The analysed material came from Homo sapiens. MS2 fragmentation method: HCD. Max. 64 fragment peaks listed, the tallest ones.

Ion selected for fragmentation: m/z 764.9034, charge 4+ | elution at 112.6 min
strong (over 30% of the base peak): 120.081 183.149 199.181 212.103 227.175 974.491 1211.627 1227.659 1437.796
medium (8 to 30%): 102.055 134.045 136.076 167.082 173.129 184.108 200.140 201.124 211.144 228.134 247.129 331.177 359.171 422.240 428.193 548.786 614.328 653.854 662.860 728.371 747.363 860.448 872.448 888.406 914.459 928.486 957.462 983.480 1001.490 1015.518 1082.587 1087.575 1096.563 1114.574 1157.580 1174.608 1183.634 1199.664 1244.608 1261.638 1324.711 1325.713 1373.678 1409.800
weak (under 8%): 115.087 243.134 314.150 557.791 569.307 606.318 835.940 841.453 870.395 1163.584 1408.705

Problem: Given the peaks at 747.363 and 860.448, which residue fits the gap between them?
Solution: The gap comes to 113.085. The residue that fits is leucine or isoleucine (L/I), residue mass 113.084.

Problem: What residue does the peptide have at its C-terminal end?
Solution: Aspartate (D)

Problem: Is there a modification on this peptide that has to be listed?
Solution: None.

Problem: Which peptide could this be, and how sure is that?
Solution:
- LLEGEESRISLPLPNFSSLNLRETNLD 0.99

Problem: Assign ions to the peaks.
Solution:
102.055,imm. E
120.081,imm. F
134.045,y(1)
173.129,internal IS-CO
183.149,internal LP-CO
184.108,internal PN-CO
199.181,a(2)
200.140,internal LN-CO
201.124,internal IS
211.144,internal LP
212.103,internal PN
227.175,b(2)
228.134,internal LN
243.134,internal LE
247.129,y(2)
359.171,internal PNF
422.240,internal PLPN
548.786,b(10)-H2O++
557.791,b(10)++
569.307,internal PLPNF
614.328,b(11)++
653.854,b(12)-H2O++
662.860,b(12)++
747.363,y(6)
860.448,y(7)
914.459,b(8)
957.462,y(8)-NH3
974.491,y(8)
1087.575,y(9)
1096.563,b(10)-H2O
1114.574,b(10)
1157.580,y(10)-NH3
1174.608,y(10)
1199.664,a(11)
1227.659,b(11)
1244.608,y(11)-NH3
1261.638,y(11)
1324.711,b(12)
1325.713,b(12) M+1
1408.705,y(12)
1409.800,a(13)
1437.796,b(13)

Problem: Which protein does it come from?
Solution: Vimentin (VIM, P08670), residues 403 to 429.

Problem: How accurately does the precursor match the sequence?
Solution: Error in ppm: +0.6 (calculated m/z 764.9029).

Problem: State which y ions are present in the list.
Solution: y1, y2, y6, y7, y8, y9, y10, y11 and y12.

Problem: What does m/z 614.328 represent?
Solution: The annotation at m/z 614.328 is b(11)++, which stands for the first 11 residues (LLEGEESRISL), charge 2+.